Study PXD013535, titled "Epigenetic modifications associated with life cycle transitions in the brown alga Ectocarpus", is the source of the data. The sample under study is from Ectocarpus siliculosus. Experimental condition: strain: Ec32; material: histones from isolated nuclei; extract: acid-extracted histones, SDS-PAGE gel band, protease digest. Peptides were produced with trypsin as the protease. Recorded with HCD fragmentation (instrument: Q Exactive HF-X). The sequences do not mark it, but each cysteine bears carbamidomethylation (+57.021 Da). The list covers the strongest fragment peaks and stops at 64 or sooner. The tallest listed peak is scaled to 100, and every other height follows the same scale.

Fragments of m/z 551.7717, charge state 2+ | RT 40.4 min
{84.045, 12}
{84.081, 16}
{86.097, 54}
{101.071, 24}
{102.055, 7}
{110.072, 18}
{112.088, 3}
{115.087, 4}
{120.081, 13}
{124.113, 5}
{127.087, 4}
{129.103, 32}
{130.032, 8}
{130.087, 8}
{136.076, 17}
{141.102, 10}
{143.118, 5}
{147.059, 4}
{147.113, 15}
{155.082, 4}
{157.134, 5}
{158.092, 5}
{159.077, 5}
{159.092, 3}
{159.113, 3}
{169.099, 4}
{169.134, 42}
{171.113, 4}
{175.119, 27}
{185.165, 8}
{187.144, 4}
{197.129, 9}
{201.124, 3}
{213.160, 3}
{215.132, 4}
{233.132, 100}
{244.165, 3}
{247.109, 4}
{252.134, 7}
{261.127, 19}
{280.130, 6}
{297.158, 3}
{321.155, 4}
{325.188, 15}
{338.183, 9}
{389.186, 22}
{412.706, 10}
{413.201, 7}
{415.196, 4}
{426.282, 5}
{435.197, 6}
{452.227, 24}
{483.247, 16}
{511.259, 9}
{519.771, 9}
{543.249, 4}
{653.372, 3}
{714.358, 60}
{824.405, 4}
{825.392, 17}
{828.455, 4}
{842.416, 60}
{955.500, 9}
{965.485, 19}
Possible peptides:
1) M[Oxidation]LQYVNYR (almost certain)
Modifications: oxidation on M1 | Calculated mass: 1101.5277 Da | Precursor mass error: +1.0 ppm | Matched intensity: 60% | Cleavages seen: 6 of 7 | From protein: Small nuclear ribonucleoprotein-associated protein (SmB, D7G689) | Protein positions: 9-16
Fragment assignments: 84.045 Q-NH3 immonium, 86.097 L/I immonium, 101.071 Q immonium, 112.088 R-NH3 immonium, 136.076 Y immonium, 158.092 y_1-NH3, 175.119 y_1, 197.129 b_2-CH4SO, 233.132 a_2, 261.127 b_2, 321.155 y_2-NH3, 325.188 b_3-CH4SO, 338.183 y_2, 389.186 b_3, 413.201 y_6-NH3++, 435.197 y_3-NH3, 452.227 y_3, 519.771 precursor-CH4SO++, 714.358 y_5, 825.392 y_6-NH3, 842.416 y_6, 955.500 y_7